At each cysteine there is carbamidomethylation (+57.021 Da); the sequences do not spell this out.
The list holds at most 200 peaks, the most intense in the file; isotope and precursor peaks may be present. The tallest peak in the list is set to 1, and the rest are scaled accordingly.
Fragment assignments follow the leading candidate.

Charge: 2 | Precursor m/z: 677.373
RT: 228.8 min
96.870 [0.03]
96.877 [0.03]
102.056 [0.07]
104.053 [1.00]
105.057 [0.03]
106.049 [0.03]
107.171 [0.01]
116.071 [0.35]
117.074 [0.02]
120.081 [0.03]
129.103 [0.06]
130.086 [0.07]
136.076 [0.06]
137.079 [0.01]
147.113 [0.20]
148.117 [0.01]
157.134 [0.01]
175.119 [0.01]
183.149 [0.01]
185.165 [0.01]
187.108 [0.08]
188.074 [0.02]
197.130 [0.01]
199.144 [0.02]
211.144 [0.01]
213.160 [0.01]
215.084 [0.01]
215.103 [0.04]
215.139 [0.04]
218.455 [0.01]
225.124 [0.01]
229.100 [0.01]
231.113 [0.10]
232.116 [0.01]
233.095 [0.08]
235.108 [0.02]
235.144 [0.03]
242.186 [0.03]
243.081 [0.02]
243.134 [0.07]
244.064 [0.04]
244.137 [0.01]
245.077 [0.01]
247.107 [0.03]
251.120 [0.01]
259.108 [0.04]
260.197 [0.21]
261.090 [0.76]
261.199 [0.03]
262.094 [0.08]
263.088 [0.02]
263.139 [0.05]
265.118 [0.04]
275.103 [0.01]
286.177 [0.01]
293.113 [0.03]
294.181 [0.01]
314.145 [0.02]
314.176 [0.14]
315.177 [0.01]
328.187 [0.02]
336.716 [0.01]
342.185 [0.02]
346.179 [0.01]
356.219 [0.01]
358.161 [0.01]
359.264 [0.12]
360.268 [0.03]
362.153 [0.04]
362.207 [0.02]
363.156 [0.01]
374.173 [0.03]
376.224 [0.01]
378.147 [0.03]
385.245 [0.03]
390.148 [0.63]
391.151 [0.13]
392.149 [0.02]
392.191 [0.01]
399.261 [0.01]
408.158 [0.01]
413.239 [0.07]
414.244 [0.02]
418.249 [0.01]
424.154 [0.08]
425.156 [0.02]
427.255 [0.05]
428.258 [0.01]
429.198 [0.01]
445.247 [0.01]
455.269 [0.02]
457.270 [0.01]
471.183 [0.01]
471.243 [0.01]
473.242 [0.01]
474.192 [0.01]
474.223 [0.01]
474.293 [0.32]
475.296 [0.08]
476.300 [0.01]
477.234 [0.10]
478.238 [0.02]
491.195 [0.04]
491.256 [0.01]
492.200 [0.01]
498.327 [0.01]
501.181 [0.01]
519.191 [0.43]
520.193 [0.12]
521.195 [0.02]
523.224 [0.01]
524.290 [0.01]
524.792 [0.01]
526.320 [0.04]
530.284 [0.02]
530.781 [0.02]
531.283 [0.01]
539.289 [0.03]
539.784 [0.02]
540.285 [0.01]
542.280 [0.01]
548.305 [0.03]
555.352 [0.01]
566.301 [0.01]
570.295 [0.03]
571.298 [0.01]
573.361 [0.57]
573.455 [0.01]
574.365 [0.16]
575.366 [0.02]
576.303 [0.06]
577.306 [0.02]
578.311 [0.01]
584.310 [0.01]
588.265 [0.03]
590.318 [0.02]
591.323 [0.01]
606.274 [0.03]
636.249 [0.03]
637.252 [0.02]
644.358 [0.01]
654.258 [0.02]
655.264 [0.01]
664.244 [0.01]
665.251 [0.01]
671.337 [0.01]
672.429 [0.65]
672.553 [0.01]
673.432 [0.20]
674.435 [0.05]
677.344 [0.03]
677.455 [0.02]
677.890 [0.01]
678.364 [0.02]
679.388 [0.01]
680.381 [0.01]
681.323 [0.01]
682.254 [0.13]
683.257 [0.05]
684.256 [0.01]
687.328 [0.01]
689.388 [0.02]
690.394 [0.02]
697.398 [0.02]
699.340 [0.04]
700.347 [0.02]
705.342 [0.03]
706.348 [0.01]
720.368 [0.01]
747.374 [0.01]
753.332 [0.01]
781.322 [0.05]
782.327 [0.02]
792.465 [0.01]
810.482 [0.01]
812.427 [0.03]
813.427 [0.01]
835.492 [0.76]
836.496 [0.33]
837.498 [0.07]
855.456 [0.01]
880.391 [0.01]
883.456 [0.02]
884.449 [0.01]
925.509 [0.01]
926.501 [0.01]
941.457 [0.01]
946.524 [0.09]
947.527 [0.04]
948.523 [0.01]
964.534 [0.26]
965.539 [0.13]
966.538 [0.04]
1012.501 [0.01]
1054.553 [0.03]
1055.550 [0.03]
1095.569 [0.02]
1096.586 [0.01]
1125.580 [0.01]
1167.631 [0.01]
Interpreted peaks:
a1: 102.056
M immonium: 104.053
M immonium iso1: 105.057
y1: 116.071
y1 iso1: 117.074
y2: 187.108
a2: 215.139
b2-H2O: 225.124
b2: 243.134
b2 iso1: 244.137
b3: 356.219
b5-H2O: 566.301
b5: 584.310
b6-H2O: 679.388
b6: 697.398
b7-H2O: 792.465
b7: 810.482
y8-H2O: 883.456
b8: 925.509
b9: 1054.553
b9 iso1: 1055.550
b10: 1167.631
Peptide: ELLPMLLDELAP (prob. 98%)
Elemental formula: C62H104N12O19S
Intensity explained: 16%
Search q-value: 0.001
Order not shown by the fragments: E1-L2, P4-M5

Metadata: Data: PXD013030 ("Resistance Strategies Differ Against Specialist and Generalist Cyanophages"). Recorded for this sample: organism: Synechococcus; treatment: cyanophage infection. Proteins were cut into peptides with trypsin. The spectra come from Q Exactive, and fragmentation was by HCD.